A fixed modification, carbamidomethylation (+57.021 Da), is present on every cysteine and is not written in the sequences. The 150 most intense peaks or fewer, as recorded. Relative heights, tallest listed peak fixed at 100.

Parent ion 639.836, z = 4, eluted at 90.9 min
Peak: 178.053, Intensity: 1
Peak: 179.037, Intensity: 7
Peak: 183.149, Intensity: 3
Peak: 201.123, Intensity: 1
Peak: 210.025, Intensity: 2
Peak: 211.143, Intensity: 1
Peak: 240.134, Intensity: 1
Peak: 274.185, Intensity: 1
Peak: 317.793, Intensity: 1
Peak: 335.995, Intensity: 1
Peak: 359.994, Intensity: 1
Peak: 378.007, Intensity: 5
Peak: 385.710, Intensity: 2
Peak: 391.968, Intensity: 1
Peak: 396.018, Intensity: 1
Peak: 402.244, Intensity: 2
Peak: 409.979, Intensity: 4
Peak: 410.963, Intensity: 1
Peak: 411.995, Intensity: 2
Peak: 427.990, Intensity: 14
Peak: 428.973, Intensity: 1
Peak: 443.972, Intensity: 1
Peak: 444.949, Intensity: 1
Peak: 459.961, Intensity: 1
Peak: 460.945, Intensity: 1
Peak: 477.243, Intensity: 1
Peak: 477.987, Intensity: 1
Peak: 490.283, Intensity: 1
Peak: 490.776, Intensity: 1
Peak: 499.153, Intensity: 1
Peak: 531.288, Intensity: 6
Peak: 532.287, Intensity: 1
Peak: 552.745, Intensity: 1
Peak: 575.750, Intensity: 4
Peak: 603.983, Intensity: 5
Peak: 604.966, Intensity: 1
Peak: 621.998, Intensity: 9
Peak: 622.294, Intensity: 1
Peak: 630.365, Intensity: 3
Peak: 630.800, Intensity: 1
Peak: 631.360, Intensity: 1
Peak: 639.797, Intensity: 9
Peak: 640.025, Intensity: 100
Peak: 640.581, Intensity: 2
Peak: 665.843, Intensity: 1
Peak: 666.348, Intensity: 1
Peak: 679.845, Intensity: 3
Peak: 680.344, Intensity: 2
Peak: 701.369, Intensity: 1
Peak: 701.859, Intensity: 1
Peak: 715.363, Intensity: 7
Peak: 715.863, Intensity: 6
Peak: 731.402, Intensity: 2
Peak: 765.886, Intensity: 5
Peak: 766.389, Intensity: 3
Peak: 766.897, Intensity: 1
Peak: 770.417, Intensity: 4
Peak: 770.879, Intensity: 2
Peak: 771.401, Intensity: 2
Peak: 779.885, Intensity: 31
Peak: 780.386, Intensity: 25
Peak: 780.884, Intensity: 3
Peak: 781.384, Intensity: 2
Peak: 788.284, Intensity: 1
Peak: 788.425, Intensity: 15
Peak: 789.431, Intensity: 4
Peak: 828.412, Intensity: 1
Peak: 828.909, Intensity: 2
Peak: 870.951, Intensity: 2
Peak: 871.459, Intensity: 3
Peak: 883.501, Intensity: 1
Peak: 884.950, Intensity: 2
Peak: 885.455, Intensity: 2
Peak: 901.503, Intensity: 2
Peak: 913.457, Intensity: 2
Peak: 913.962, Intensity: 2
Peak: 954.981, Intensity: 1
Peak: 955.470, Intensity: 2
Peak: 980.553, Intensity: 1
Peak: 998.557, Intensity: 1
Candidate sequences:
#1 LLRGGGSEMDRSVAEPIGTVEQVR [very likely, 90%]
PTMs: none; Elemental formula: C106H182N34O37S; Theoretical neutral mass: 2555.3126 Da; Explained intensity: 42%; Observed mass: 2555.315 Da
Identified fragments: 274.185 [y2] | 402.244 [y3] | 531.288 [y4] | 630.365 [y5] | 731.402 [y6] | 788.425 [y7] | 901.503 [y8] | 998.557 [y9] | 770.417 [b8] | 385.710 [b8(2+)] | 679.845 [b13(2+)] | 715.363 [b14(2+)] | 477.243 [b14(3+)] | 779.885 [b15(2+)] | 828.412 [b16(2+)] | 884.950 [b17(2+)] | 913.457 [b18(2+)] | 771.401 [y7-NH3] | 883.501 [y8-H2O] | 980.553 [y9-H2O] | 490.776 [y9-H2O(2+)] | 770.879 [b15-H2O(2+)] | 954.981 [b19-H2O(2+)] | 955.470 [b19-NH3(2+)] | 183.149 [internal PI-CO] | 201.123 [internal TV] | 211.143 [internal PI] | 532.287 [y4 isotope] | 680.344 [b13(2+) isotope] | 715.863 [b14(2+) isotope] | 780.386 [b15(2+) isotope] | 780.884 [b15(2+) 2nd isotope] | 781.384 [b15(2+) 3rd isotope] | 789.431 [y7 isotope] | 828.909 [b16(2+) isotope] | 885.455 [b17(2+) isotope] | 913.962 [b18(2+) isotope]

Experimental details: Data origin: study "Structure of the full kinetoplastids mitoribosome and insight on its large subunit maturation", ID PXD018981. The study covers Leishmania tarentolae and Trypanosoma cruzi cruzi. Proteolytic enzyme: trypsin. Tandem mass spectra were obtained on Q Exactive.